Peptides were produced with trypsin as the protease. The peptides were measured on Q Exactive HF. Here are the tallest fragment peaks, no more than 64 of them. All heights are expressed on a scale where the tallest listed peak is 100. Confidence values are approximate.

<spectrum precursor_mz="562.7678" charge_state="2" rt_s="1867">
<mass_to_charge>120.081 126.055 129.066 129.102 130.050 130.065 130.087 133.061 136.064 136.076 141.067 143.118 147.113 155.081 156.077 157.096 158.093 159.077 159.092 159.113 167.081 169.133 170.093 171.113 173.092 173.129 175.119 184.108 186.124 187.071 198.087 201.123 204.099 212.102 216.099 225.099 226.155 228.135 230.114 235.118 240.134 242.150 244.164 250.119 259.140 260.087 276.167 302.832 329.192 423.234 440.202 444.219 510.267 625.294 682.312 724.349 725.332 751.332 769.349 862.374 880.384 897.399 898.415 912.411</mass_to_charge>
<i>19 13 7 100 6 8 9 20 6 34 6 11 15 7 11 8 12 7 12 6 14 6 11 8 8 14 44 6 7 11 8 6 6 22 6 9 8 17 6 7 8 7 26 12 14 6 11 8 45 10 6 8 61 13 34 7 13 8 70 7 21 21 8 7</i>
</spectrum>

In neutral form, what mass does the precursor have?
That works out to 1123.521 Da: (m/z − 1.00728) × 2.

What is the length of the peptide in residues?
Length: 11 residues.

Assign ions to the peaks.
769.349 y7 | 510.267 y4 | 175.119 y1 | 682.312 y6 | 897.399 y8 | 880.384 y8-NH3 | 120.081 imm F | 228.135 b3 | 259.140 y2-NH3 | 625.294 y5 | 158.093 y1-NH3 | 276.167 y2 | 423.234 y3 | 751.332 y7-H2O | 440.202 y8-H2O^2 | 260.087 internal SGD

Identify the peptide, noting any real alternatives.
1. GGIQSGDSFTR (prob. 0.99)

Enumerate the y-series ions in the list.
y1, y2, y3, y4, y5, y6, y7 and y8.

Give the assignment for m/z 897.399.
m/z: 897.399 | Ion: y8 | Description: the last 8 residues (QSGDSFTR), charge 1+

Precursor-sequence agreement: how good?
We calculate m/z 562.7702, so the error is -4.2 ppm.

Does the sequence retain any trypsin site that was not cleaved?
It has none.